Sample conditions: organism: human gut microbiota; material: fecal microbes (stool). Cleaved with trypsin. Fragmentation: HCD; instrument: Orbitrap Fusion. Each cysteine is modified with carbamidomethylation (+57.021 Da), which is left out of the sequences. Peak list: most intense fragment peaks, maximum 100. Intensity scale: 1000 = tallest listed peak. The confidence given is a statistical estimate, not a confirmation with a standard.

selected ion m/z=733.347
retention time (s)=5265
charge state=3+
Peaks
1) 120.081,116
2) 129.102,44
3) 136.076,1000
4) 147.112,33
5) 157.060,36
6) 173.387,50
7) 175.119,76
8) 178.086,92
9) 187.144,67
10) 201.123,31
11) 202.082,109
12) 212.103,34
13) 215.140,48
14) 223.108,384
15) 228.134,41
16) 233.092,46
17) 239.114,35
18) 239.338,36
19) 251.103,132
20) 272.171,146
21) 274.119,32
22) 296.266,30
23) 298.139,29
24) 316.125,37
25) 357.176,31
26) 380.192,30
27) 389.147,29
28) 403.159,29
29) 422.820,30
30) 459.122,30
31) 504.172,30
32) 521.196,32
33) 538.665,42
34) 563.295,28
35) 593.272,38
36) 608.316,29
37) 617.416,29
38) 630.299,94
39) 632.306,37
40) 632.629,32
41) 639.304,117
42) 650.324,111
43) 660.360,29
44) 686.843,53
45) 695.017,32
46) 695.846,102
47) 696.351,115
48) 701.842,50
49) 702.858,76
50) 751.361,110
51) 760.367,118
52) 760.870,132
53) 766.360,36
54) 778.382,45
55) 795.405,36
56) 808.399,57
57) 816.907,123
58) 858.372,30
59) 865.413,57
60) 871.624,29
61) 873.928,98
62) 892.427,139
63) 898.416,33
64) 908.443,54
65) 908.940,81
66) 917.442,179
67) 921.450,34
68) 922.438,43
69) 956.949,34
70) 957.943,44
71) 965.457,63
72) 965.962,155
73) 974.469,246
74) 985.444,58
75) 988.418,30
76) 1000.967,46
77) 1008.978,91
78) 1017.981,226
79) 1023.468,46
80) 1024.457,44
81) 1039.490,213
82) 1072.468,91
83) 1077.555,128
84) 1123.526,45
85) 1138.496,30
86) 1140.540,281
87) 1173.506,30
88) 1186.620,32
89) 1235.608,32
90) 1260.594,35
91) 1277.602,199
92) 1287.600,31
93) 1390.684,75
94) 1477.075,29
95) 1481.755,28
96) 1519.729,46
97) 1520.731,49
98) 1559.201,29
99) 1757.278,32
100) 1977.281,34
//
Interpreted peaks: 120.081 is imm. F; 136.076 is imm. Y; 175.119 is y1; 202.082 is SN internal; 223.108 is a2; 228.134 is NI internal; 233.092 is b2-H2O; 239.114 is HT internal; 251.103 is b2; 272.171 is y2; 316.125 is NSN internal; 357.176 is NIE internal; 380.192 is EIH internal; 403.159 is SNSN internal; 563.295 is y4; 630.299 is y10-H2O²⁺; 639.304 is y10²⁺; 650.324 is y5; 686.843 is y11-H2O²⁺; 695.846 is y11²⁺; 696.351 is y11²⁺ M+1; 751.361 is y12-H2O²⁺; 760.367 is y12²⁺; 760.870 is y12²⁺ M+1; 778.382 is y6; 808.399 is y13-NH3²⁺; 816.907 is y13²⁺; 865.413 is y14-NH3²⁺; 873.928 is y14²⁺; 892.427 is y7; 908.443 is y15-H2O²⁺; 908.940 is y15-NH3²⁺; 917.442 is y15²⁺; 965.457 is y16-H2O²⁺; 965.962 is y16-NH3²⁺; 974.469 is y16²⁺; 1008.978 is y17-H2O²⁺; 1017.981 is y17²⁺; 1039.490 is y8; 1140.540 is y9; 1277.602 is y10; 1390.684 is y11; 1519.729 is y12; 1520.731 is y12 M+1
Candidate peptides:
  YSNSNIEIHTFNQSQYPR, confident
Mods: none | Elemental formula: C96H140N28O32 | Theoretical neutral mass: 2197.0188 Da | Neutral mass: 2197.019 Da